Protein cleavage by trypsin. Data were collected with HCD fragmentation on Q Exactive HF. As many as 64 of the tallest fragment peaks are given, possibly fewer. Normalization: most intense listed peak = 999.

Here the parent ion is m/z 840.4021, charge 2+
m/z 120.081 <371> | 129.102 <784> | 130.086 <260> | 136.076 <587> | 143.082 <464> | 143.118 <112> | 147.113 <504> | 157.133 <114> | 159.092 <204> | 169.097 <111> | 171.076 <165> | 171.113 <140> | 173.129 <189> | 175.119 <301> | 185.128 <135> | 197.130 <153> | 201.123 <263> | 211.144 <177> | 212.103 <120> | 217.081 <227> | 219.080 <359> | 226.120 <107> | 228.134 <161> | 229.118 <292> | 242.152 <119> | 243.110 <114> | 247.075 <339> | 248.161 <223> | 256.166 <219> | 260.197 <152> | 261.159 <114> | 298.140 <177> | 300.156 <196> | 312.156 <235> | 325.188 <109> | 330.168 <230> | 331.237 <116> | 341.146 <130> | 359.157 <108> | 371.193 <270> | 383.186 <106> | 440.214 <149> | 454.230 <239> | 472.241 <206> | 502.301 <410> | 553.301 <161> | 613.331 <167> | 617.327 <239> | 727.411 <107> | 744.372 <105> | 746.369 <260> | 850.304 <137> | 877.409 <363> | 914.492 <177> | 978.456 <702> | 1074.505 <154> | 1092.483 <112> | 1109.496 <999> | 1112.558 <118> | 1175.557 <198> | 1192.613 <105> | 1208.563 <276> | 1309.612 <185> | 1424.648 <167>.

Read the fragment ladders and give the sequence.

For precursor m/z 840.4021 and charge 2+: neutral mass 1678.790 Da.

y series from the C-terminal end, starting value H2O + H+ (19.018):
y1 147.113: +128.095 = K
y2 260.197: +113.084 = L/I
y3 331.237: +71.040 = A
y5 502.301: +171.064 = perhaps G + N (order unknown)
y6 617.327: +115.026 = D
y7 746.369: +129.042 = E
y8 877.409: +131.040 = M
y9 978.456: +101.047 = T
y10 1109.496: +131.040 = M
y11 1208.563: +99.067 = V
y12 1309.612: +101.049 = T
y13 1424.648: +115.036 = D
From the last y ion to the whole peptide (MH+): 255.15 = a gap (residues unknown)

b series from the N-terminal end, starting value H+ (1.007):
b2 143.082: +142.075 = a mass that would fit A + A
b3 256.166: +113.084 = L/I
b4 371.193: +115.027 = D
b5 472.241: +101.048 = T

Together the steps give <gap 142.075>LDTVMTMED<gap 171.064>ALK, with each open stretch written as its mass. L stands for leucine or isoleucine, which have the same mass.

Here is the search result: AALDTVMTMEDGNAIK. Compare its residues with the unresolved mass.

- AA: calculated 142.074, observed 142.075
- GN: calculated 171.064, observed 171.064
Calculated mass 1678.791 Da; observed 1678.790 Da.

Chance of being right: 99%
Peaks accounted for: 129.102 is y1-18; 130.086 is y1-17; 143.082 is b2; 147.113 is y1; 157.133 is int AL-28; 173.129 is int TV-28; 185.128 is int AL; 201.123 is int TV; 217.081 is int DT; 229.118 is int LD; 243.110 is int GNA; 256.166 is b3; 260.197 is y2; 300.156 is int ALD; 312.156 is int LDT-18; 330.168 is int LDT; 331.237 is y3; 371.193 is b4; 454.230 is b5-18; 472.241 is b5; 502.301 is y5; 553.301 is b6-18; 617.327 is y6; 746.369 is y7; 877.409 is y8; 978.456 is y9; 1109.496 is y10; 1208.563 is y11; 1309.612 is y12; 1424.648 is y13